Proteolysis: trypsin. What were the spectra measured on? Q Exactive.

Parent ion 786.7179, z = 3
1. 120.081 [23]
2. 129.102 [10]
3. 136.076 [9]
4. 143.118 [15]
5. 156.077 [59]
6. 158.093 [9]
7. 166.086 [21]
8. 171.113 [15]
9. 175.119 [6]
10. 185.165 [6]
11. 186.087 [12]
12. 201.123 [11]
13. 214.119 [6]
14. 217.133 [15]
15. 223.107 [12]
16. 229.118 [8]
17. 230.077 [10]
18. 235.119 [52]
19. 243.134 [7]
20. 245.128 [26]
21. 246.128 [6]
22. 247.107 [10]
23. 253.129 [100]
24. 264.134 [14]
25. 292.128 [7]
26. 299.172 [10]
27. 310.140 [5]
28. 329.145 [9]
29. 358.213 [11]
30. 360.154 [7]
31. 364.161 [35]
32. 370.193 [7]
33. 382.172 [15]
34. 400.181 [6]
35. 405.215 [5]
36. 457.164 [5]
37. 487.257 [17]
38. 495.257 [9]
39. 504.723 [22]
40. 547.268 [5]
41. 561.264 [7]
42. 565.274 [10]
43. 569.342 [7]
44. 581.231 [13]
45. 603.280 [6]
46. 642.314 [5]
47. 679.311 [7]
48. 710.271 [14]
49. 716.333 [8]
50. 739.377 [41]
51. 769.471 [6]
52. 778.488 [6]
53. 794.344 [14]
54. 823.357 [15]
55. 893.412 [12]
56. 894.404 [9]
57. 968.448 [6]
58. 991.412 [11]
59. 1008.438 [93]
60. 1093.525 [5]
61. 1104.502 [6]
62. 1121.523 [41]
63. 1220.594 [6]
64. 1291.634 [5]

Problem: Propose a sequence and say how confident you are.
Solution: NAIEHNDVDIVAVNDPFIEPH, probability 99%

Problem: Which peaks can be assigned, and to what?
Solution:
- y1, 156.077
- y2, 253.129
- y3, 382.172
- y4, 495.257
- y6, 739.377
- y6++, 370.193
- y8, 968.448
- b2, 186.087
- b3, 299.172
- b5, 565.274
- b6, 679.311
- b7, 794.344
- b8, 893.412
- b9, 1008.438
- b9++, 504.723
- b10, 1121.523
- b10++, 561.264
- b11, 1220.594
- b12, 1291.634
- y2-H2O, 235.119
- y3-H2O, 364.161
- b5-H2O, 547.268
- b9-NH3, 991.412
- b10-NH3, 1104.502
- b20-NH3++, 1093.525
- a2, 158.093
- int VA-CO, 143.118
- int VA, 171.113
- int DI-CO, 201.123
- int VN, 214.119
- int PF-CO, 217.133
- int DI, 229.118
- int ND, 230.077
- int IE, 243.134
- int PF, 245.128
- int NDV, 329.145
- int PFI, 358.213
- int DPF, 360.154
- int AVND, 400.181
- int PFIE, 487.257
- imm(F), 120.081

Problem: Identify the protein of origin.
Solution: Glyceraldehyde-3-phosphate dehydrogenase (AA0117_g4733, A0A4Q4NLH0, Alternaria alternata), residues 59 to 79 (shared; other genes: 9).